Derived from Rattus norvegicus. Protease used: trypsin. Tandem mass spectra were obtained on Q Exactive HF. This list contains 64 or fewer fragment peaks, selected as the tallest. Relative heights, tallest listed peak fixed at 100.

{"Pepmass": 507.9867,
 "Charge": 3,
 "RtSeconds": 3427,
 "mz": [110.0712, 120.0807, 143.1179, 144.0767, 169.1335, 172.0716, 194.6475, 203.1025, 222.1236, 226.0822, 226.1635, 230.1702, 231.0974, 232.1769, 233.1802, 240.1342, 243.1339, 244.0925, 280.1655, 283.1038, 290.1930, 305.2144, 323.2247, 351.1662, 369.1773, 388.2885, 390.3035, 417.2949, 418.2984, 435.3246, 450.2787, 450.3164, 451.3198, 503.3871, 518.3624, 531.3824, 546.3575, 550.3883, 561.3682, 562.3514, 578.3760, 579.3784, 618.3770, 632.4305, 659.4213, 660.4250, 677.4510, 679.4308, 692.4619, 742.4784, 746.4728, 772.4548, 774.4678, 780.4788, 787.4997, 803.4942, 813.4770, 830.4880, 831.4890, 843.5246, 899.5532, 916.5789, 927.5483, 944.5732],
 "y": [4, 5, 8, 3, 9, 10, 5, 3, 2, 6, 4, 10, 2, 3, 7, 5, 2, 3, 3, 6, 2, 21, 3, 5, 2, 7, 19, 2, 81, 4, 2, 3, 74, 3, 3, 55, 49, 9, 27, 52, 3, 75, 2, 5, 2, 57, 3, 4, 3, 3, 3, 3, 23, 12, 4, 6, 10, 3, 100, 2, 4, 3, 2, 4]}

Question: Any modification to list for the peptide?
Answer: Yes. On the peptide: a TMTpro tag on the N-terminus and a TMTpro tag on K8.

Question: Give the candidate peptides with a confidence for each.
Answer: (+304.21)-LQPVTEVK(+304.21)
Confidence in the match: very high
Runners-up: nothing close

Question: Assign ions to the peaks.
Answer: {"y1+": 451.32, "y1++": 226.16, "y2+": 550.39, "y3+": 679.43, "y4+": 780.48, "b1+": 418.30, "b2+": 546.36, "b4+": 742.48, "b5+": 843.52, "a1+": 390.30, "a2+": 518.36, "cleaved tag": 305.21}

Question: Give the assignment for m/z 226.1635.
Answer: m/z 226.1635 is y1++: the last residue (K), charge 2+.